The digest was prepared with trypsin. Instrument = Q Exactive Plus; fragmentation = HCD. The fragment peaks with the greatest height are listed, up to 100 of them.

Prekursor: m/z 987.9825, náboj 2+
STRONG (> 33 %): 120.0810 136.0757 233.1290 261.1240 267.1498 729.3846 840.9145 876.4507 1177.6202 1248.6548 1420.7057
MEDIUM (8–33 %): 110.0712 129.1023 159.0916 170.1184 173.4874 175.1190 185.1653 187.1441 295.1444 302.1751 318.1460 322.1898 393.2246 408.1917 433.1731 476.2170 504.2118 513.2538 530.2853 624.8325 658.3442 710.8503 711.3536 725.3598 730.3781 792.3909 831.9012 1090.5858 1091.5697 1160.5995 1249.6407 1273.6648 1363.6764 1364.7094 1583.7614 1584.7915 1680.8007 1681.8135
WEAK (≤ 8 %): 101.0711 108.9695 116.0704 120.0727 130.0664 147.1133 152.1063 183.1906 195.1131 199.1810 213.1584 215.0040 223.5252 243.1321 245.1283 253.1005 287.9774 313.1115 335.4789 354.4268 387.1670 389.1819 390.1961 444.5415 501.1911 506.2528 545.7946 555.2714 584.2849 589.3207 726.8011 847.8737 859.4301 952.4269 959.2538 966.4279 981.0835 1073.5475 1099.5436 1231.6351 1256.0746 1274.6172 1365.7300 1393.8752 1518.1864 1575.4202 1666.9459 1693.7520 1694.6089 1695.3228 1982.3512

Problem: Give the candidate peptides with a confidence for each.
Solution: FFPYGDASK[hydroxyisobutyryl]FAQHAFR (prob. 0.90)

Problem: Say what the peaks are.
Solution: y1 = 175.1190, y2 = 322.1898, y3 = 393.2246, y4 = 530.2853, y5 = 658.3442, y6 = 729.3846, y7 = 876.4507, y8 = 1090.5858, y8++ = 545.7946, y9 = 1177.6202, y9++ = 589.3207, y10 = 1248.6548, y10++ = 624.8325, y11 = 1363.6764, y12 = 1420.7057, y12++ = 710.8503, y13 = 1583.7614, y13++ = 792.3909, y14 = 1680.8007, y14++ = 840.9145, b2 = 295.1444, y4-NH3 = 513.2538, y7-NH3 = 859.4301, y8-NH3 = 1073.5475, y9-NH3 = 1160.5995, y10-NH3 = 1231.6351, y14-H2O++ = 831.9012, a2 = 267.1498, int(PY-CO) = 233.1290, int(FP) = 245.1283, int(PY) = 261.1240, int(PYG) = 318.1460, int(FPY) = 408.1917, int(PYGD) = 433.1731, int(PYGDA) = 504.2118, imm. Q = 101.0711, imm. H = 110.0712, imm. F = 120.0810, imm. Y = 136.0757, y12++ 13C = 711.3536, y14 13C = 1681.8135

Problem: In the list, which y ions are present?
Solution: y1, y2, y3, y4, y5, y6, y7, y8, y9, y10, y11, y12, y13 and y14.

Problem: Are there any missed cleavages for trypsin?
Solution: Zero.

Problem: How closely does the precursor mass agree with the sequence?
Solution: Calculation gives m/z 987.9785, hence an error of +4.1 ppm.